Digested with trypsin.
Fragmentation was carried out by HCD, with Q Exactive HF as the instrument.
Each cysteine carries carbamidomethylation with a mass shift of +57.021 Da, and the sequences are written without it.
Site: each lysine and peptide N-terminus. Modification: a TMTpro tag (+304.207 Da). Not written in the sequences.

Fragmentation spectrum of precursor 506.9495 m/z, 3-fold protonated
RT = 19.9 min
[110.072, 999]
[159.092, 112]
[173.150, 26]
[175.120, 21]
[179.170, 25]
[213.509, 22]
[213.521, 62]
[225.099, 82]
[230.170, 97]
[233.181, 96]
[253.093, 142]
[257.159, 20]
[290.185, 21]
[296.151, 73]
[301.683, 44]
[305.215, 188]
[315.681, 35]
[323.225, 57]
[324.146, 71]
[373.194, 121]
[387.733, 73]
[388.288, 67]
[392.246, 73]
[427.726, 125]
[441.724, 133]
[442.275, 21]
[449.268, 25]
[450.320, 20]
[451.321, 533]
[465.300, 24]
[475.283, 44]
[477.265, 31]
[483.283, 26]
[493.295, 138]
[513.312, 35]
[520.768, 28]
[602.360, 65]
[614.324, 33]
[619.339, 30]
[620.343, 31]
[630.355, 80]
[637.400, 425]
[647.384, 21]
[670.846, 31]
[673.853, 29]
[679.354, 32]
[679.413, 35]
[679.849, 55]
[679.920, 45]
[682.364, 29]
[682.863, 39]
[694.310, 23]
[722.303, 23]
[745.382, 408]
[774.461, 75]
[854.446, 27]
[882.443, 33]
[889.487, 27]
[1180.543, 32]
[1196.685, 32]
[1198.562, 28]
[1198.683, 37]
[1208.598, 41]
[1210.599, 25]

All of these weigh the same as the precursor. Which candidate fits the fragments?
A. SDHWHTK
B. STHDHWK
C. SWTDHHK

It is B, STHDHWK. Totals of matched b and y ions: 2 for A, 13 for B and 2 for C.

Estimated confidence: secure, 99%
Peak identities: 110.072 (imm H), 159.092 (imm W), 225.099 (internal-HD-28), 253.093 (internal-HD), 296.151 (internal-HW-28), 305.215 (intact tag), 315.681 (b3^2), 324.146 (internal-HW), 373.194 (b4^2), 387.733 (y3^2), 392.246 (b1), 441.724 (b5^2), 451.321 (y1), 465.300 (a2), 475.283 (b2-18), 493.295 (b2), 602.360 (a3), 630.355 (b3), 637.400 (y2), 745.382 (b4), 774.461 (y3), 854.446 (a5), 882.443 (b5), 889.487 (y4)